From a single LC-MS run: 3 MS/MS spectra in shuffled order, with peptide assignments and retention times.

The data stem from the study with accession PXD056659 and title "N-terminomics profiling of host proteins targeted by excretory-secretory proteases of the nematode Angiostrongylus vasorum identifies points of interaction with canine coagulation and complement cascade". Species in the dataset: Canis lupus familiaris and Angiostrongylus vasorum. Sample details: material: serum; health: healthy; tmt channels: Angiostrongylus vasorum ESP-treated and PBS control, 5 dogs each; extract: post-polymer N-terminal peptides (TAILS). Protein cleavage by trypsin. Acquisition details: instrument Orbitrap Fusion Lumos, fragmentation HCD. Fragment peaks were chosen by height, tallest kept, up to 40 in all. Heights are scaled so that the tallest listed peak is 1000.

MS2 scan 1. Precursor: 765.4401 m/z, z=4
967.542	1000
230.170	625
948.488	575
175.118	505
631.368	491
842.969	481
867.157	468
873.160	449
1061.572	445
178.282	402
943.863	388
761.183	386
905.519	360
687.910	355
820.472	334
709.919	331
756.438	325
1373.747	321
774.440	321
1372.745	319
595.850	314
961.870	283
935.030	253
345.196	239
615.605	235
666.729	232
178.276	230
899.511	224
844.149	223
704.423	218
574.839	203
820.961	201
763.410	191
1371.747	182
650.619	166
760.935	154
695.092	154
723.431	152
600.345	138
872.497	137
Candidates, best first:
1. (+229.16)-N(+0.98)VNFQK(+229.16)AIHEK(+229.16)LGQYASPVAR (prob. 0.95)
Annotation: y1 (175.12) | y6 (600.35) | y7 (763.41) | y9 (948.49) | y10 (1061.57) | y11 2+ (709.92) | y12 2+ (774.44) | y13 2+ (842.97) | y14 2+ (899.51) | y15 2+ (935.03) | y19 3+ (872.50) | b1 (345.20) | b6 2+ (595.85) | b7 2+ (631.37) | b8 2+ (687.91) | b9 2+ (756.44) | b10 2+ (820.96) | b11 3+ (666.73) | b12 3+ (704.42) | b13 3+ (723.43) | b15 3+ (820.47) | b16 3+ (844.15) | b17 3+ (873.16) | b18 3+ (905.52) | p-H2O 4+ (760.94) | p-NH3 4+ (761.18) | whole tag (230.17)
Elution time: 86.8 minutes

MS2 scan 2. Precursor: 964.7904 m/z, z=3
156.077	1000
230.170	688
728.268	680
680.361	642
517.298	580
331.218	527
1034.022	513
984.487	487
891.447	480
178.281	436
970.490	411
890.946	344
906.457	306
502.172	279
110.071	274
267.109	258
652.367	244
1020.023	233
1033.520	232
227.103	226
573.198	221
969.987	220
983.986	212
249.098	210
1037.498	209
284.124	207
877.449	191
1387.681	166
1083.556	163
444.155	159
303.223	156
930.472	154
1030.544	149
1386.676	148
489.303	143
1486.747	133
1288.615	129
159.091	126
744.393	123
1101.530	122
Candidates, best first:
1. (+229.16)-TWYPEMPK(+229.16)C(+57.02)EWVVPEGC(+57.02)EH (prob. 0.99)
Annotation: y1 (156.08) | y4 (502.17) | y6 (728.27) | b1 (331.22) | b2 (517.30) | b3 (680.36) | b5 (906.46) | b6 (1037.50) | b10 2+ (890.95) | b11 2+ (983.99) | b12 2+ (1033.52) | y2-H2O (267.11) | a1 (303.22) | a2 (489.30) | a3 (652.37) | internal PE (227.10) | internal PEG (284.12) | internal PEGC(+57.02) (444.16) | internal PEGC(+57.02)E (573.20) | internal PK(+229.16)C(+57.02)E (744.39) | internal PK(+229.16)C(+57.02)EW (930.47) | immonium H (110.07) | immonium W (159.09) | whole tag (230.17) | b10 2+ 13C (891.45) | b11 2+ 13C (984.49) | b12 2+ 13C (1034.02)
Elution time: 95.6 minutes

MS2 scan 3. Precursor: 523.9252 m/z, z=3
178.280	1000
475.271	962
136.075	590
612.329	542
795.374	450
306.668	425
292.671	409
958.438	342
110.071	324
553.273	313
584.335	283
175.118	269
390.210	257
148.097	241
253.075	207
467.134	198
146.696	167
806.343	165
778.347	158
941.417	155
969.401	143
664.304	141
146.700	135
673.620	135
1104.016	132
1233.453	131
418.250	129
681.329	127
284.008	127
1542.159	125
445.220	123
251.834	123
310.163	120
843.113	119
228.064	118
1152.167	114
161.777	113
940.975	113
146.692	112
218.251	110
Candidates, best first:
1. (+229.16)-STGHYNQYSQR (prob. 0.99)
Annotation: y1 (175.12) | y3 (390.21) | y4 (553.27) | y5 (681.33) | y6 (795.37) | y7 (958.44) | b2 (418.25) | b3 (475.27) | b4 (612.33) | b4 2+ (306.67) | b6 2+ (445.22) | y5-NH3 (664.30) | y6-NH3 (778.35) | y7-NH3 (941.42) | a4 (584.34) | immonium H (110.07) | immonium Y (136.08)
Elution time: 24.1 minutes